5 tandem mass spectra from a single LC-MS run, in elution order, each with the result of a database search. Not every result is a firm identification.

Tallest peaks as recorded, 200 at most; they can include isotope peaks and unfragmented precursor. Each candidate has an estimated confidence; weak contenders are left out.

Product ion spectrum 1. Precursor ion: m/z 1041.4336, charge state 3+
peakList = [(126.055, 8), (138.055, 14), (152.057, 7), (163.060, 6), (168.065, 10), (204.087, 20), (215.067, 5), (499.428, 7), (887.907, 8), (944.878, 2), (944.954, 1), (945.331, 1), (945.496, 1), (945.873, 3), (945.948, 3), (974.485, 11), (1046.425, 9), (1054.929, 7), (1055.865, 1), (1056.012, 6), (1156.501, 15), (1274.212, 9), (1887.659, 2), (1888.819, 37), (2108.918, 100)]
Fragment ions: none made
Top candidate: unidentified

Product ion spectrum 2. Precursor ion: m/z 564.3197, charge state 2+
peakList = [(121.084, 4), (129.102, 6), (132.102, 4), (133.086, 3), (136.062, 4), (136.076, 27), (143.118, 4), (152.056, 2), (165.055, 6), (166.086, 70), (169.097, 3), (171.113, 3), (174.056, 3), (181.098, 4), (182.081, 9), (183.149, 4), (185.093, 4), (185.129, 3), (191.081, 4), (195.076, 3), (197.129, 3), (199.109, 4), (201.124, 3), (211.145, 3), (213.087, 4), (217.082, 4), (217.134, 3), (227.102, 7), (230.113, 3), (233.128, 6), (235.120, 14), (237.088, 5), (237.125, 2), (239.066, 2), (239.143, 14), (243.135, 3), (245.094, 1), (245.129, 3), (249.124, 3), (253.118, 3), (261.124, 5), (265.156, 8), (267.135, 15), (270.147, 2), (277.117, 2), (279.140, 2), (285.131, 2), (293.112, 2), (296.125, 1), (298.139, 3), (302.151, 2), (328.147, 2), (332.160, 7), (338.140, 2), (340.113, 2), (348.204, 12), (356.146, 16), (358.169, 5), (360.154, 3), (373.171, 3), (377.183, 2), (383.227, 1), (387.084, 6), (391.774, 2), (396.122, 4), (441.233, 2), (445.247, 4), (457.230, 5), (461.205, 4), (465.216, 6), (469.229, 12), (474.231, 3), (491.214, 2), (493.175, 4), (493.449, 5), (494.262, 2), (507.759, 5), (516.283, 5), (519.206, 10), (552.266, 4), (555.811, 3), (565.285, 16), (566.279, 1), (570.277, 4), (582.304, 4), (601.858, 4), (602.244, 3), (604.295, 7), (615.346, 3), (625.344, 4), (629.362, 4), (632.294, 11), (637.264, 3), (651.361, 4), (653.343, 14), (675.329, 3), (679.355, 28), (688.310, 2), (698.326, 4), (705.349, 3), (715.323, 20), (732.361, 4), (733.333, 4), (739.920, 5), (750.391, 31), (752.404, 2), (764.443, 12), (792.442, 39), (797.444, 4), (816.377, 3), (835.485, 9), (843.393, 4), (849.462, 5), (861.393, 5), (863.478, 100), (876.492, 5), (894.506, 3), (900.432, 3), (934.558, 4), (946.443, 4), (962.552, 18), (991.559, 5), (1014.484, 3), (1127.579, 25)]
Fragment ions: 136.076 (immonium Y), 166.086 (y1), 183.149 (a2), 211.145 (b2), 265.156 (y2), 332.160 (internal PYA), 348.204 (b3), 445.247 (internal PYAI), 516.283 (internal PYAIA), 651.361 (a6), 679.355 (b6), 764.443 (a7), 792.442 (b7), 835.485 (a8), 863.478 (b8), 934.558 (a9), 962.552 (b9)
Top candidate: LPHPYAIAVF
Match confidence: 0.90
Calculated mass: 1126.6175 Da | Cleavages seen: 6 of 9 | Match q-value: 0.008

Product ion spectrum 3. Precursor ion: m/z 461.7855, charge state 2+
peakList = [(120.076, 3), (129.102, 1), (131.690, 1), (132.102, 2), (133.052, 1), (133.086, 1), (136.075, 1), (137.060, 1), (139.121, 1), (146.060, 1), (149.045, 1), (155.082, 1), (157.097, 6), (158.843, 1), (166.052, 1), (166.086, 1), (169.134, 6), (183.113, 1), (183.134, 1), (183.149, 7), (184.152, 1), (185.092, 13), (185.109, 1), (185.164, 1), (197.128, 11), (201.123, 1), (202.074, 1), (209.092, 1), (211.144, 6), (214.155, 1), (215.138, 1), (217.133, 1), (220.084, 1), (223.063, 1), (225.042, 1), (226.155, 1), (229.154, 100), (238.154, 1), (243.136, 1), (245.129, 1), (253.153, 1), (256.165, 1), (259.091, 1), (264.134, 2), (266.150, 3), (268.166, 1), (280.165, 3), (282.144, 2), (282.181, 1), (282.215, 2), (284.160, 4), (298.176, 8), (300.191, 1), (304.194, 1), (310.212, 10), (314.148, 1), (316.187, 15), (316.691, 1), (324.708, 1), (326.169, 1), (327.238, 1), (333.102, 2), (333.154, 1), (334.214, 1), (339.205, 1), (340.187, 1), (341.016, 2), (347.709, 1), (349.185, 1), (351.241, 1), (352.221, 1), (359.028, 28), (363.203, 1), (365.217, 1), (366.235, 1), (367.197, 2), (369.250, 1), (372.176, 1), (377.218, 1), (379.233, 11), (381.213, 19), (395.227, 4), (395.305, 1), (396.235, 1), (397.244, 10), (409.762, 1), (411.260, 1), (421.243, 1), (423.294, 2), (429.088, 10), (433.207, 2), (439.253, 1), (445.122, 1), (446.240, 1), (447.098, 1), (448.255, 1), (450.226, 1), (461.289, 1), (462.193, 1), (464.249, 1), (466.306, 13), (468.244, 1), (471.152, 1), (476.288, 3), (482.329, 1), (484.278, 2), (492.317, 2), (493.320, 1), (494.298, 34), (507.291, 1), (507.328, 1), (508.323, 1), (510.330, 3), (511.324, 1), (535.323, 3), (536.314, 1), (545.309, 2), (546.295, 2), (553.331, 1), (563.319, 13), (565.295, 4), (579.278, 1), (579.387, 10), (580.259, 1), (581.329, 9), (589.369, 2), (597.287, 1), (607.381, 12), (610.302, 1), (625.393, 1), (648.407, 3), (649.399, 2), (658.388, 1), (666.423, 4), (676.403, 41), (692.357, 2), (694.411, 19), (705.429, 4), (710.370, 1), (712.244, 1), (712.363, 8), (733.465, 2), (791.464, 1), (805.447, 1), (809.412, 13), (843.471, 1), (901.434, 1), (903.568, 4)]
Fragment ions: 132.102 (y1), 157.097 (internal SP-CO), 183.113 (internal LS-H2O), 185.092 (internal SP), 201.123 (internal LS), 211.144 (y2-H2O), 229.154 (y2), 256.165 (a3), 266.150 (b3-H2O), 284.160 (b3), 298.176 (y3-H2O), 316.187 (y3), 369.250 (a4), 379.233 (b4-H2O), 395.227 (internal SPLP), 397.244 (b4), 411.260 (y4-H2O), 476.288 (b5-H2O), 494.298 (b5), 579.387 (a6), 589.369 (b6-H2O), 607.381 (b6), 676.403 (b7-H2O), 694.411 (b7), 791.464 (b8)
Top candidate: VSPLPLSPL
Match confidence: 0.85
Calculated mass: 921.5535 Da | Cleavages seen: 6 of 8

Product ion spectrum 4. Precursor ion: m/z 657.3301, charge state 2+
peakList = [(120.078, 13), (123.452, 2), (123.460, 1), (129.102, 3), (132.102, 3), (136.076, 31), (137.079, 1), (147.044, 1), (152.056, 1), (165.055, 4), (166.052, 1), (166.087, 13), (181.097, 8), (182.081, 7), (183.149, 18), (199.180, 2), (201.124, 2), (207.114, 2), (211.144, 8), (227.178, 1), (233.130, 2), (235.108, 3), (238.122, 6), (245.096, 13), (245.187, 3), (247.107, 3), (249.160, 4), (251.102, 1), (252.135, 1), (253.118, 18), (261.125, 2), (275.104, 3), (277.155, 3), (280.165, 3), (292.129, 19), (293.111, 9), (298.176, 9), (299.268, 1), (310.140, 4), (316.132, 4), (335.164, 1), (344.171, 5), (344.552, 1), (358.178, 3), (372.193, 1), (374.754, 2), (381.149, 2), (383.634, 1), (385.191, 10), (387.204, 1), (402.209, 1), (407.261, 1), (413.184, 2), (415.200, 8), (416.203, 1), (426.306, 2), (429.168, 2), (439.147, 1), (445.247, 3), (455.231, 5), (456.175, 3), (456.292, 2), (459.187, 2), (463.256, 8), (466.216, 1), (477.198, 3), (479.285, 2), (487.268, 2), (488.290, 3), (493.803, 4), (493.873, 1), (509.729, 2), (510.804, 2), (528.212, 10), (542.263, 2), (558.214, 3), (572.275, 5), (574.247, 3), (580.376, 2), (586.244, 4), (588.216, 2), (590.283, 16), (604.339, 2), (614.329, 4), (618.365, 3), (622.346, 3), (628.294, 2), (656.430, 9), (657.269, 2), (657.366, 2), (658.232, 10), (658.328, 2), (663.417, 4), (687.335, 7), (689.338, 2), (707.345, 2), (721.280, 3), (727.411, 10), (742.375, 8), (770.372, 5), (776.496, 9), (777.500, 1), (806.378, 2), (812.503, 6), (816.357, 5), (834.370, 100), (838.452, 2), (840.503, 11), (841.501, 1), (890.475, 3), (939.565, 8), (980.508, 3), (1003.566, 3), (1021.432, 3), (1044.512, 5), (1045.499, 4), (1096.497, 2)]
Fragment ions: none made
Top candidate: no reliable match
Several fragments fit a peptide of similar m/z: M(+15.99)PAVKAIIYQY (2+, m/z 656.85): 182.081 (y1), 245.096 (b2), 310.140 (y2), 316.132 (b3), 415.200 (b4), 614.329 (b6), 840.503 (b8), 1003.566 (b9)

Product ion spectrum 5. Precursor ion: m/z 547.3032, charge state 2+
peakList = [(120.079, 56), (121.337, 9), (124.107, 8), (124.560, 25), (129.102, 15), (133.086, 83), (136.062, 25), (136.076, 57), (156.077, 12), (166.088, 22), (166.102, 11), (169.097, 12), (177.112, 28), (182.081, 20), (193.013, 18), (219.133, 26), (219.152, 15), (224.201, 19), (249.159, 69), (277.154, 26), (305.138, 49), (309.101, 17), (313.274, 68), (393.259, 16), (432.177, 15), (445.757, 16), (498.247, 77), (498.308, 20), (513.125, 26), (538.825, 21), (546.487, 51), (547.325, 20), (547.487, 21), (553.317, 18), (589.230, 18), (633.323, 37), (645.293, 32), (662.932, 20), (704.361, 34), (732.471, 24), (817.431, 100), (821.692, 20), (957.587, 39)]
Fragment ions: none made
Top candidate: unknown

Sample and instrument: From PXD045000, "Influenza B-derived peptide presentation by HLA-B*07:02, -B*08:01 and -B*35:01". The sample material stems from Homo sapiens. Sample conditions: strain: C1R.B*35:01; material: B-lymphoblastoid cells; genotype: transfected with HLA-B*35:01; treatment: uninfected; extract: HLA class I peptides immunopurified with W6/32 antibody; fraction: pool 4. Keep in mind that nobody digested this sample with a protease before measuring it. Mass spectrometer used: Q Exactive.